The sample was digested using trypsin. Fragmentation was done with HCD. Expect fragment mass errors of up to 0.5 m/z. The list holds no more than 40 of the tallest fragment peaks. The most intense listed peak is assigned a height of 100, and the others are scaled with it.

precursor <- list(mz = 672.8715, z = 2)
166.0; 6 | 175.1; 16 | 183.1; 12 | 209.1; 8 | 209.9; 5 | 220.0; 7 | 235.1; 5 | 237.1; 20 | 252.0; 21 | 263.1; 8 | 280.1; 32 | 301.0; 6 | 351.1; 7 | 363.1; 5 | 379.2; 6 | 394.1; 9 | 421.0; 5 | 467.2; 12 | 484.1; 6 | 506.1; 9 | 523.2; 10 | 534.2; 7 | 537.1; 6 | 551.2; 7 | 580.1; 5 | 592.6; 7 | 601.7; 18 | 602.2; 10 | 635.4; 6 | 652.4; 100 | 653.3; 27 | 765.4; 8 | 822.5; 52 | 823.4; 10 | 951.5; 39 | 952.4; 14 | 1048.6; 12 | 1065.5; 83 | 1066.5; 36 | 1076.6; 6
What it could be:
1. [+43.0058]-VHNEGLPAPIVR: 85%
Mods: carbamylation on the N-terminus
Precursor error: -1.9 ppm
Bonds covered: 8 of 11
Observed mass: 1343.728 Da
Peak assignments: 175.1 is y1+, 252.0 is a2+, 263.1 is b2-NH3+, 280.1 is b2+, 394.1 is b3+, 467.2 is y4-NH3+ or y9-H2O++, 484.1 is y4+, 506.1 is b4-NH3+, 523.2 is b4+, 580.1 is b5+, 601.7 is y11++, 635.4 is y6-NH3+, 652.4 is y6+, 653.3 is y6+ isotope, 765.4 is y7+, 822.5 is y8+, 823.4 is y8+ isotope, 951.5 is y9+, 952.4 is y9+ isotope, 1048.6 is y10-NH3+, 1065.5 is y10+, 1066.5 is y10+ isotope